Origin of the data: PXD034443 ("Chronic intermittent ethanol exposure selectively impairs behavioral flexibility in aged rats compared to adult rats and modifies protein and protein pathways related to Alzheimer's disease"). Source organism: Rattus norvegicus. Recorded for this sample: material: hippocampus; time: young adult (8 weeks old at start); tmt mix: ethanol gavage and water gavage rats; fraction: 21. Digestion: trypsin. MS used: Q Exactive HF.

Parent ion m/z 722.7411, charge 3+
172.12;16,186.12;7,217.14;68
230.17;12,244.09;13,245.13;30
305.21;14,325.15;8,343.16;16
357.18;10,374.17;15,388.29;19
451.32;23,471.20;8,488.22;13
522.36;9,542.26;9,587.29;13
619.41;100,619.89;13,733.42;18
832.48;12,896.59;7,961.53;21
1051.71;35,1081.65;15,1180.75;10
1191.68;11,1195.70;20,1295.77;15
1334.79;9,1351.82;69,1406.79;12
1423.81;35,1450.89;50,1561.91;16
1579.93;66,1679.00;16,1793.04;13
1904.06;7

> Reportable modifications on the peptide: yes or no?
Yes. Present: a TMTpro tag on K11 and a TMTpro tag on K14.

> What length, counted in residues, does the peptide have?
The peptide has 14 residues.

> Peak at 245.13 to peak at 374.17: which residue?
Between the peaks lies a gap of 129.04, matching glutamate (E), for which the residue mass is 129.04.

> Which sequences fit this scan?
MLENVEVNGEK[+304.2071]PAK[+304.2071]
Posterior probability: 0.99
Alternative assignments: -

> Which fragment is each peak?
619.41 → y3
1351.82 → y7
217.14 → a2
1579.93 → y9
1450.89 → y8
1051.71 → y4
245.13 → b2
451.32 → y1
733.42 → int(NGEK[+304.2071])
1679.00 → y10
343.16 → int(ENV)
1561.91 → y9-H2O
374.17 → b3
305.21 → whole tag
1793.04 → y11
488.22 → b4
244.09 → int(EN)
587.29 → b5
357.18 → int(LEN)
1180.75 → y5
522.36 → y2
1334.79 → y7-NH3
471.20 → b4-NH3
325.15 → int(ENV-H2O)
1904.06 → y12-H2O

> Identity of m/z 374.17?
The peak at m/z 374.17 is b3: the first 3 residues (MLE), charge 1+.

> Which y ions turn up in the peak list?
y1, y2, y3, y4, y5, y7, y8, y9, y10 and y11.

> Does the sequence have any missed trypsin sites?
There are none.